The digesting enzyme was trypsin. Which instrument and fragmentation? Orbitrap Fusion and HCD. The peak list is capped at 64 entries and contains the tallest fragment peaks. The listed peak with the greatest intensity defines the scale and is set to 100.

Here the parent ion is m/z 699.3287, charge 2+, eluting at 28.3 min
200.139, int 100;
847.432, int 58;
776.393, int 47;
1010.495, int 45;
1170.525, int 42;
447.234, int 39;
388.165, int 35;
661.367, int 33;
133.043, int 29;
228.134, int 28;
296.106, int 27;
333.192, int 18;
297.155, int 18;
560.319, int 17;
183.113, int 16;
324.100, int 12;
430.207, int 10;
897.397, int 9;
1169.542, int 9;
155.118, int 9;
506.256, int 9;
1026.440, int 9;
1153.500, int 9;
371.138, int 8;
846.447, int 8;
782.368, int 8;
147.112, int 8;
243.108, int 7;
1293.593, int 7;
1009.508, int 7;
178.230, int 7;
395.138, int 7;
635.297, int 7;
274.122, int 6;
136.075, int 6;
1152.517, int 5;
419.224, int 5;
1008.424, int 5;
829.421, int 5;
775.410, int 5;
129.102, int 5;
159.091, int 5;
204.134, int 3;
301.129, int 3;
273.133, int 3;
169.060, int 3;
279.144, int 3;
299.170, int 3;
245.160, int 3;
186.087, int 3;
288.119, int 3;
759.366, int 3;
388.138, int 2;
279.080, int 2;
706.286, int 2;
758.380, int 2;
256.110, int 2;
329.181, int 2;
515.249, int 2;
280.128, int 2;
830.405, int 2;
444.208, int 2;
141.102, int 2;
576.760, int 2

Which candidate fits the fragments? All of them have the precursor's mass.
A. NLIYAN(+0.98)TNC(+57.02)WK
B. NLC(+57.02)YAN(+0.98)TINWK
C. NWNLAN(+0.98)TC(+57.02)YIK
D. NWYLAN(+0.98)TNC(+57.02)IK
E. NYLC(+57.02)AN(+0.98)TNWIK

Choose B, NLC(+57.02)YAN(+0.98)TINWK. b and y ions that find a matching peak: 4 for A, 11 for B, 2 for C, 2 for D and 5 for E.

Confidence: 0.99
Peaks accounted for:
* 147.112 = y1
* 333.192 = y2
* 447.234 = y3
* 560.319 = y4
* 661.367 = y5
* 776.393 = y6
* 847.432 = y7
* 1010.495 = y8
* 1170.525 = y9
* 228.134 = b2
* 388.165 = b3
* 129.102 = y1-H2O
* 430.207 = y3-NH3
* 758.380 = y6-H2O
* 759.366 = y6-NH3
* 829.421 = y7-H2O
* 830.405 = y7-NH3
* 1152.517 = y9-H2O
* 1153.500 = y9-NH3
* 576.760 = y9-H2O²⁺
* 371.138 = b3-NH3
* 200.139 = a2
* 273.133 = internal-NW-CO
* 274.122 = internal-LC(+57.02)
* 288.119 = internal-AN(+0.98)T
* 296.106 = internal-C(+57.02)Y-CO
* 301.129 = internal-NW
* 324.100 = internal-C(+57.02)Y
* 329.181 = internal-TIN
* 395.138 = internal-C(+57.02)YA
* 444.208 = internal-N(+0.98)TIN
* 133.043 = Imm-C(cam)
* 136.075 = Imm-Y
* 159.091 = Imm-W